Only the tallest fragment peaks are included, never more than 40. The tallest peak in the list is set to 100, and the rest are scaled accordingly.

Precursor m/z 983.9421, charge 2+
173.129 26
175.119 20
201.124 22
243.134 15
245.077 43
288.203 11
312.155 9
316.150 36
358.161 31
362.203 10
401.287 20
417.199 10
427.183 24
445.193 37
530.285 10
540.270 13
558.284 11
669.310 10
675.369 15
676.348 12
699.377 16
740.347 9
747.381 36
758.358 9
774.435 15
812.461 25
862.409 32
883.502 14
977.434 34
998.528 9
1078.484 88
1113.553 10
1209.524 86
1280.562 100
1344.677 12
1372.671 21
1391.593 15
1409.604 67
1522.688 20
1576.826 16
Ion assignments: y1 +R 175.119; y2 +L 288.203; y3 +I 401.287; y5 +C[+57.0215]D 676.348; y6 +A 747.381; y7 +D 862.409; y8 +D 977.434; y9 +T 1078.484; y10 +M 1209.524; y11 +A 1280.562; y12 +E 1409.604; y13 +L 1522.688; b2 +SL 201.124; b3 +D 316.150; b4 +E 445.193; b7 +LEA 758.358; y12-18 1391.593; b4-18 427.183; b5-18 540.270; b6-18 669.310; b7-18 740.347; a2 173.129; a4 417.199; EL internal 243.134; DE internal 245.077; LDE internal 358.161
Shortlist:
1) SLDELEAMTDDAC[+57.0215]DILR (confidence 0.99)
Mods: carbamidomethylation on C13
Molecular formula: C79H131N21O33S2
Calculated mass: 1965.8660 Da
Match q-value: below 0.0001
Protein match: Serine--tRNA ligase (serS, Q1DAZ4)
Residues whose order the peaks leave open: S1-L2, C13-D14

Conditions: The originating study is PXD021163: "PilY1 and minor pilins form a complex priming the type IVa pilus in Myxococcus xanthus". Sample species: Myxococcus xanthus DK 1622. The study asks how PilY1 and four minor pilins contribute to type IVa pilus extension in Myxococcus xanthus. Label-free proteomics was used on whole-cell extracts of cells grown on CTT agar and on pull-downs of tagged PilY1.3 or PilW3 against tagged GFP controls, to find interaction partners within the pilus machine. Enzyme used for proteolysis: trypsin. The spectra were recorded on Q Exactive.